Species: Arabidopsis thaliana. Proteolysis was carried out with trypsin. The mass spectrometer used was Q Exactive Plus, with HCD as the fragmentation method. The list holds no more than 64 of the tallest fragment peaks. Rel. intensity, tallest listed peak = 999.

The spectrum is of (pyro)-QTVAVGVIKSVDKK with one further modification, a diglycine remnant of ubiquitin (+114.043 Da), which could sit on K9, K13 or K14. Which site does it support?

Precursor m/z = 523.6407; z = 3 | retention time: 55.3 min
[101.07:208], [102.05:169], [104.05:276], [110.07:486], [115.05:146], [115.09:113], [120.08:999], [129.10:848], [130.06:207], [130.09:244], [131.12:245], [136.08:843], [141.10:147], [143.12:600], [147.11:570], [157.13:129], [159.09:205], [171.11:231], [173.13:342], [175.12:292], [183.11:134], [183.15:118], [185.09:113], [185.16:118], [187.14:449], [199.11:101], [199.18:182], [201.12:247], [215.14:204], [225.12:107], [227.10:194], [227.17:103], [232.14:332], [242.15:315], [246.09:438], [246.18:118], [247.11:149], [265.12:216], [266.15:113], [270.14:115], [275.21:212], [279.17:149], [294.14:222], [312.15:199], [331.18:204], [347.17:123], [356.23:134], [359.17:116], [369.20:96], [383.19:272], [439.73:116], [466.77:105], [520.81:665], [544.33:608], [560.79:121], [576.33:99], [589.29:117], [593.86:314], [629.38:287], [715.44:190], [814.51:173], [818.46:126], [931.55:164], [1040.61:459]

The peptide is (pyro)-QTVAVGVIK(gg)SVDKK, with the modification on K9. When tested against y2 at 275.21 and y5 at 576.33, the placement at K9 holds and the placement at K13 does not. There is a fit between y1 at 147.11, y2 at 275.21 and y5 at 576.33 and K9, and none between y1 at 147.11, y2 at 275.21 and y5 at 576.33 and K14.

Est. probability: 99%
Marked peaks: 147.11 y1, 275.21 y2, 576.33 y5, 931.55 y7, 544.33 y9(2+), 593.86 y10(2+), 629.38 y11(2+), 312.15 b3, 383.19 b4, 129.10 y1-H2O, 130.09 y1-NH3, 294.14 b3-H2O, 185.09 a2, 101.07 immonium Q